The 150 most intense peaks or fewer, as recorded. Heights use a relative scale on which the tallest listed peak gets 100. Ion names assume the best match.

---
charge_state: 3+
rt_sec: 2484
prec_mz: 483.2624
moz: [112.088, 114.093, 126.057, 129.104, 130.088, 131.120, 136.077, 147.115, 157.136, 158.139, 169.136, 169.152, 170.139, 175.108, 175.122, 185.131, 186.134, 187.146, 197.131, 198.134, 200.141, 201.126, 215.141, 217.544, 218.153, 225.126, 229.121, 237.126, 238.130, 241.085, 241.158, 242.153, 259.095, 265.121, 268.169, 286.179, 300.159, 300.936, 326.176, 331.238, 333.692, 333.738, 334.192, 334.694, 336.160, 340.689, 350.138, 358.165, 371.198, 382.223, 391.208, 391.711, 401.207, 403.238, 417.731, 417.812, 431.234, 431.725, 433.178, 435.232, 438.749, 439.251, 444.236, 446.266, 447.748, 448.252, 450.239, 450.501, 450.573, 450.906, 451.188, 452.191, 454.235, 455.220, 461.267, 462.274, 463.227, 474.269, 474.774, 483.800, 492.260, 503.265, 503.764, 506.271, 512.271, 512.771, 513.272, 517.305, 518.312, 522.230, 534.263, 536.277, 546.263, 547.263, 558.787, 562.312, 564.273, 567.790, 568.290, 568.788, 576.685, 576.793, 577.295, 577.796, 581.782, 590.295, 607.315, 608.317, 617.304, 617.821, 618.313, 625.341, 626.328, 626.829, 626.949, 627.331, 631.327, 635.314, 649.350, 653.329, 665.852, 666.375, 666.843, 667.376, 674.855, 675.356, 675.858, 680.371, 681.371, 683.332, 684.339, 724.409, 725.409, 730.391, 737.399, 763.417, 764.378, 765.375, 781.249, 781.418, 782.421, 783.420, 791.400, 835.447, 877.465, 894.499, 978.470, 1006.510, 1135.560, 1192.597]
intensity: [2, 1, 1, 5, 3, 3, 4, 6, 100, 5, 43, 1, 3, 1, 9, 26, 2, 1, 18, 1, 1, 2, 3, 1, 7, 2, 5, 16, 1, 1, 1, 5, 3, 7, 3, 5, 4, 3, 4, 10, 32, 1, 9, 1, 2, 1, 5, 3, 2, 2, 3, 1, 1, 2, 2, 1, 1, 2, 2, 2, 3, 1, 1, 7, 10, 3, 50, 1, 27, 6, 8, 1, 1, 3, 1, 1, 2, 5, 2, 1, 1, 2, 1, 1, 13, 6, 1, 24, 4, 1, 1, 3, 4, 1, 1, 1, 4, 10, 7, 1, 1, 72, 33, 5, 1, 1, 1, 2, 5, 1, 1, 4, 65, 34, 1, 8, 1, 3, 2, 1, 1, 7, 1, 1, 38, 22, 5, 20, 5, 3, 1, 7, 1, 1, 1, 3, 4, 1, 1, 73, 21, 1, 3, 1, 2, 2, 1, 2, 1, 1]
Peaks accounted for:
Imm-R-NH3: 112.088
a(2): 169.136
a(2) M+1: 170.139
y(1): 175.122
b(2): 197.131
b(2) M+1: 198.134
VE-CO internal: 201.126
VE internal: 229.121
EE-H2O internal: 241.085
EE internal: 259.095
PVE internal: 326.176
y(5)++: 333.692
y(5)++ M+1: 334.192
y(5)++ M+2: 334.694
STF internal: 336.160
VEE internal: 358.165
y(6)++: 391.208
y(6)++ M+1: 391.711
y(7)++: 447.748
y(7)++ M+1: 448.252
y(11)+++: 450.239
y(11)+++ M+1: 450.573
y(11)+++ M+2: 450.906
DSTF internal: 451.188
DSTF internal M+1: 452.191
PVEE internal: 455.220
y(3)-NH3: 461.267
STFR internal: 492.260
y(8)-H2O++: 503.265
y(8)-H2O++ M+1: 503.764
y(8)++: 512.271
y(8)++ M+1: 512.771
y(8)++ M+2: 513.272
b(5)-H2O: 536.277
y(4)-NH3: 562.312
y(9)-H2O++: 567.790
y(9)-H2O++ M+1: 568.290
y(9)-H2O++ M+2: 568.788
y(9)++: 576.793
y(9)++ M+1: 577.295
y(9)++ M+2: 577.796
y(10)++: 626.328
y(10)++ M+1: 626.829
y(10)++ M+2: 627.331
y(5)-NH3: 649.350
y(11)-H2O++: 665.852
y(5): 666.375
y(5) M+1: 667.376
y(11)++: 674.855
y(11)++ M+1: 675.356
y(11)++ M+2: 675.858
PVEEID internal: 683.332
PVEEID internal M+1: 684.339
y(7)-NH3: 877.465
y(7): 894.499
y(8)-NH3: 1006.510
y(9)-NH3: 1135.560
Ranked matches:
1) VPVEEIDSTFRR	very strong
PTMs: none
Mass error: +12.9 ppm
Explained intensity: 55%
Backbone bonds with an ion: 8 of 11
Protein: MFS transporter (KIJ07_04690, A0ABS7V2V4)
Protein positions: 15-26
Species: Leuconostoc gelidum
Precursor neutral mass: 1446.765 Da

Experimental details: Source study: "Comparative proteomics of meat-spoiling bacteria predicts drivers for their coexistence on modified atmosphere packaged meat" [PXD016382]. Recorded for this sample: material: bacterial cells; medium: meat simulation medium; time: exponential growth phase. Protein cleavage by trypsin. Instrument = Q Exactive HF-X; fragmentation = HCD.